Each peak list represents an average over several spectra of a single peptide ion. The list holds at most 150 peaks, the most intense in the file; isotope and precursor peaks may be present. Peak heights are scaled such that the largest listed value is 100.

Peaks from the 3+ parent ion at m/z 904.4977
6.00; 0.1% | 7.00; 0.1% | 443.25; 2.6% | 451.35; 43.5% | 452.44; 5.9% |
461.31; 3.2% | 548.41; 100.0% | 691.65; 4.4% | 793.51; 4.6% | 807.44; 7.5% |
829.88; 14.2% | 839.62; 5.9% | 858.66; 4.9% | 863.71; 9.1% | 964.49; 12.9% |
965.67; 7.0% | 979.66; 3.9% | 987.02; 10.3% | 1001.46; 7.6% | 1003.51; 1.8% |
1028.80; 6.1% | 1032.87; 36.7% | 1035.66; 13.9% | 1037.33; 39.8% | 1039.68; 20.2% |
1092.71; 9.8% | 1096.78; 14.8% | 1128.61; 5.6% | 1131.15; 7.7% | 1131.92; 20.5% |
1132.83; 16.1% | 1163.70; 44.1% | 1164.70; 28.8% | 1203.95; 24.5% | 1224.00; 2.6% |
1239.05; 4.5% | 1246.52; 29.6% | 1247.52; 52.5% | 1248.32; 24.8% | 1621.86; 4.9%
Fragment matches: 451.35 y1; 452.44 y1 M+1; 548.41 y2; 793.51 b4; 807.44 y4; 829.88 y13-H2O 2+ or b13-H2O 2+; 1032.87 b16 2+; 1035.66 y6 or b6; 1092.71 b7; 1131.15 b18 2+; 1163.70 b8; 1164.70 b8 M+1
Candidate peptides:
* (itraq8)-IFVEELGAPESSLLN(deam)C(cam)VPK(itraq8) [90%]
Theoretical neutral mass: 2710.4713 Da; Matched intensity: 48%; Protein match: Probable phosphoglucomutase, cytoplasmic 2 (At1g70730, Q9SGC1); Position in protein: 241-259; Order not fixed by the main ion series: I1-E4, E5-G7, P9-N15

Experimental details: This one is from Arabidopsis thaliana. These are CID spectra. Fragment tolerance: 0.5 m/z.